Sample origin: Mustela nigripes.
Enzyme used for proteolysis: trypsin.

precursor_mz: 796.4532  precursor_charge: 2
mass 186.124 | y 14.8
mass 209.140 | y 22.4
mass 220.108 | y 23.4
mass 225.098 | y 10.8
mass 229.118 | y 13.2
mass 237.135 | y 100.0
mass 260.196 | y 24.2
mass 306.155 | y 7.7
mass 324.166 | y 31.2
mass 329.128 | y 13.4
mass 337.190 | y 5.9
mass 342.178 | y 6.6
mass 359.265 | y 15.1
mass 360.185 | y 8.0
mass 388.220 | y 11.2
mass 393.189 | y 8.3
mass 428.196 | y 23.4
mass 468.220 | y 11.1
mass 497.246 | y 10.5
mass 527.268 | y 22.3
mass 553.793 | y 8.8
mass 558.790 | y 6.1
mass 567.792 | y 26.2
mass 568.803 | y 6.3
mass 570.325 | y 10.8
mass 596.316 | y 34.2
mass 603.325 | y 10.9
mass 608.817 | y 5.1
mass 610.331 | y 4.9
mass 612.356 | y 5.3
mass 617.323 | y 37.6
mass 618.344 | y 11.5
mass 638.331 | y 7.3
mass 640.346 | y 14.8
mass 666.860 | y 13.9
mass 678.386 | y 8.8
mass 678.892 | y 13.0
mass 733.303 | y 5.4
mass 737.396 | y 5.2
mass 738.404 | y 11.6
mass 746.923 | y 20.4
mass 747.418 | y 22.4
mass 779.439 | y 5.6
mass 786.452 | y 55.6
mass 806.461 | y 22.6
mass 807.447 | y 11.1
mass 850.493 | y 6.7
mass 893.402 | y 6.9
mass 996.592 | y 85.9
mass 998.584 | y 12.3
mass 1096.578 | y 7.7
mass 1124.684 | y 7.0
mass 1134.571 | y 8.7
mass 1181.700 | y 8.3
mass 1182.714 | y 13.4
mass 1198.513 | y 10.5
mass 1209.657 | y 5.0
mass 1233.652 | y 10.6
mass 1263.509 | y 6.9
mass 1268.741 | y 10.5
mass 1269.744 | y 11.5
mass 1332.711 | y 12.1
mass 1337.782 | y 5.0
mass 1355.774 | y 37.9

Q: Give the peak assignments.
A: 260.196 (y2); 359.265 (y3); 786.452 (y7); 996.592 (y9); 1124.684 (y10); 1181.700 (y11); 1268.741 (y12); 1355.774 (y13); 678.386 (y13++); 746.923 (y14++); 237.135 (b2); 324.166 (b3); 468.220 (b5); 596.316 (b6); 806.461 (b8); 1134.571 (b11); 567.792 (b11++); 1233.652 (b12); 617.323 (b12++); 1332.711 (b13); 666.860 (b13++); 738.404 (y14-NH3++); 306.155 (b3-H2O); 393.189 (b4-H2O); 558.790 (b11-H2O++); 608.817 (b12-NH3++); 209.140 (a2); 186.124 (internal GK); 225.098 (internal HS); 329.128 (internal PAC[Carbamidomethyl]); 360.185 (internal SSGK); 428.196 (internal PAC[Carbamidomethyl]V); 527.268 (internal PAC[Carbamidomethyl]VV); 638.331 (internal PIPAC[Carbamidomethyl]V); 640.346 (internal PAC[Carbamidomethyl]VVL); 678.892 (y13++ isotope); 747.418 (y14++ isotope); 1269.744 (y12 isotope)

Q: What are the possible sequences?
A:
  VHSSGKPIPAC[Carbamidomethyl]VVLK (99%)

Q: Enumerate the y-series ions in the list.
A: y2, y3, y7, y9, y10, y11, y12, y13 and y14.

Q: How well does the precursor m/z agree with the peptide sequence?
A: Theoretical m/z = 796.4531, thus error = +0.2 ppm.

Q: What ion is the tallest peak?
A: m/z 237.135 is b2: the first 2 residues (VH), charge 1+.

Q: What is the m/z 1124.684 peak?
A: The peak at m/z 1124.684 is the ion y10, which here means the last 10 residues (KPIPACVVLK), charge 1+.